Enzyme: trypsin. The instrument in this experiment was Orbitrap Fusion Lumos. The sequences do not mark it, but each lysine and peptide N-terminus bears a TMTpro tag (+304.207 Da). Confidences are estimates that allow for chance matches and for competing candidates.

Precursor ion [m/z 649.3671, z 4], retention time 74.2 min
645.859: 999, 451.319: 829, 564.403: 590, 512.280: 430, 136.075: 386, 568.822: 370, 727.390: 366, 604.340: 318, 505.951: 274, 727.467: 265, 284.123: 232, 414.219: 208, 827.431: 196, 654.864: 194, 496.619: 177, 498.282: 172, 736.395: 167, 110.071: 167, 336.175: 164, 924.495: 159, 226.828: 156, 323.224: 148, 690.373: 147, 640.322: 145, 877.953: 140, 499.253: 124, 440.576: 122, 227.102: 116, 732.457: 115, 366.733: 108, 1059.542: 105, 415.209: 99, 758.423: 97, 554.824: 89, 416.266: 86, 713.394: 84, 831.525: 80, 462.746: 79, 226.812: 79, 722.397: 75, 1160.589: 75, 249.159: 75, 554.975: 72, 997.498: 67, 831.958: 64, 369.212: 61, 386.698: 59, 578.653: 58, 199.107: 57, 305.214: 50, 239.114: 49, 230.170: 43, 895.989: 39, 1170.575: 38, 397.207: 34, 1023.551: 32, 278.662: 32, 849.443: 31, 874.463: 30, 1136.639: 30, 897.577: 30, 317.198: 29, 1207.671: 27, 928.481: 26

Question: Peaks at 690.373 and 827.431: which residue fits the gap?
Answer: Spacing 137.058 -> histidine (H), residue mass 137.059.

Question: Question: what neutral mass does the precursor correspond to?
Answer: With 1.00728 as the proton mass, (m/z − 1.00728) × 4 = 2593.439 Da.

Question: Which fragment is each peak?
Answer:
- y1, 451.319
- y2, 564.403
- y3, 727.467
- y5, 897.577
- b4, 690.373
- b5, 827.431
- b5 2+, 414.219
- b6 2+, 462.746
- b7, 1023.551
- b7 2+, 512.280
- b8, 1136.639
- b8 2+, 568.822
- b9, 1207.671
- b9 2+, 604.340
- b10 2+, 654.864
- b11 2+, 736.395
- b13 2+, 849.443
- b14 2+, 877.953
- b10-H2O 2+, 645.859
- b11-H2O 2+, 727.390
- int. PE-CO, 199.107
- int. PE, 227.102
- int. PEG, 284.123
- int. PEGL, 397.207
- imm(H), 110.071
- imm(Y), 136.075
- intact tag, 305.214

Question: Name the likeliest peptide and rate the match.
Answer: QAADHPVIATYPEGLYLK (firm, 99%)

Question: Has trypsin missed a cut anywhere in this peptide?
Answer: None were missed.

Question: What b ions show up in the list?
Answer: b4, b5, b6, b7, b8, b9, b10, b11, b13 and b14.